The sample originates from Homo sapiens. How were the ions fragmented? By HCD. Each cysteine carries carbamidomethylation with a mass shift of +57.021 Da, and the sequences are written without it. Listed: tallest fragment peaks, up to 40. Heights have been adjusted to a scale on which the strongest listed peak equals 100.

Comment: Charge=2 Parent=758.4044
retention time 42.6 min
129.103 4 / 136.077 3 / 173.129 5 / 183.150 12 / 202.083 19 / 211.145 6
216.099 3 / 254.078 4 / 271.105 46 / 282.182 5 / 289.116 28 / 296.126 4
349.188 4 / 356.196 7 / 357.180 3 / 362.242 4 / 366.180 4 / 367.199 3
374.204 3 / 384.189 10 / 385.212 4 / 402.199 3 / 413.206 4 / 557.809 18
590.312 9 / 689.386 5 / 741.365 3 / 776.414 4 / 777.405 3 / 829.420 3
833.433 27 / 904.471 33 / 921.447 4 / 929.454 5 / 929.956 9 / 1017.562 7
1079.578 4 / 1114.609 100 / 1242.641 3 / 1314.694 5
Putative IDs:
* SNSLPIAGSVGMGVAR [confident, 99%]
Modified residues: none; Formula: C63H110N20O21S; Monoisotopic mass: 1514.7875 Da; Backbone bonds with an ion: 9 of 15; From protein: Protein Smaug homolog 2 (SAMD4B, Q5PRF9); Location: 555-570; Organism: Homo sapiens; Observed mass: 1514.794 Da; Order not fixed by the main ion series: S1-N2, G11-R16
Interpreted peaks:
129.103 4 ? / 136.077 3 ? / 173.129 5 ? / 183.150 12 internal LP-CO / 202.083 19 b2+ / 211.145 6 internal LP
216.099 3 internal AGS / 254.078 4 ? / 271.105 46 b3-H2O+ / 282.182 5 internal PIA / 289.116 28 b3+ / 296.126 4 ?
349.188 4 ? / 356.196 7 ? / 357.180 3 ? / 362.242 4 ? / 366.180 4 ? / 367.199 3 ?
374.204 3 a4+ / 384.189 10 b4-H2O+ / 385.212 4 ? / 402.199 3 b4+ / 413.206 4 ? / 557.809 18 y12++
590.312 9 y6+ / 689.386 5 y7+ / 741.365 3 ? / 776.414 4 y8+ / 777.405 3 ? / 829.420 3 ?
833.433 27 y9+ / 904.471 33 y10+ / 921.447 4 ? / 929.454 5 ? / 929.956 9 ? / 1017.562 7 y11+
1079.578 4 ? / 1114.609 100 y12+ / 1242.641 3 ? / 1314.694 5 ?